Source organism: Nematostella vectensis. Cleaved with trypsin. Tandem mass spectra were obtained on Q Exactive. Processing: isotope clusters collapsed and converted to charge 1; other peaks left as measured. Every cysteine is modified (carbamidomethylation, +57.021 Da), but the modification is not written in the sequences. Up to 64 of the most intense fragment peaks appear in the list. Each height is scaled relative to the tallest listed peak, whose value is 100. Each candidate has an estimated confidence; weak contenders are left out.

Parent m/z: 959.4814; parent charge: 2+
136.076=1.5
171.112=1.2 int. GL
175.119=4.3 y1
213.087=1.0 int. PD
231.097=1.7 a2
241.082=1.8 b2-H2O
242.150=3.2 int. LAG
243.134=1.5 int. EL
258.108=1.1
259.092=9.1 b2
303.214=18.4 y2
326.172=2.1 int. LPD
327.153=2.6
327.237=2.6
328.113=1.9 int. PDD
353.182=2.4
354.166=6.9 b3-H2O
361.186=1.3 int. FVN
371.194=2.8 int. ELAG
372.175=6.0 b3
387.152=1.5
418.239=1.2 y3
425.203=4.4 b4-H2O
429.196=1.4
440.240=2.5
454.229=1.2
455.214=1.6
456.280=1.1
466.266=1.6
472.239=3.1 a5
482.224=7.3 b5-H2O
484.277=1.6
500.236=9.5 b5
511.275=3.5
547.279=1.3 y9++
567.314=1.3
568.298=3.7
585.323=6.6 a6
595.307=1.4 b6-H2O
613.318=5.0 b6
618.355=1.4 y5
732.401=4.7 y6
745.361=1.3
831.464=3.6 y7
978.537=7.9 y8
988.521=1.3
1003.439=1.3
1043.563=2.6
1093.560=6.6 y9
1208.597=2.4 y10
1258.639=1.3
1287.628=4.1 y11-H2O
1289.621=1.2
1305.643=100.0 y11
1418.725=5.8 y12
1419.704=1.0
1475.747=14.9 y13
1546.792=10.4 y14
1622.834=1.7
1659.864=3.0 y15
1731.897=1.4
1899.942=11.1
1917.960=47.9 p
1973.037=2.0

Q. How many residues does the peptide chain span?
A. It has 17 residues.

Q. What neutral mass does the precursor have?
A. Evaluating 2 × (m/z − 1.00728) gives 1916.948 Da.

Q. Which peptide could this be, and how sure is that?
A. EELAGLPDDFVNSLDKR - secure

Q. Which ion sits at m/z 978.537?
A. m/z 978.537 represents y8, namely the last 8 residues (FVNSLDKR), charge 1+.

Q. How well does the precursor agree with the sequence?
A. The error is +0.1 ppm relative to the theoretical m/z of 959.4813.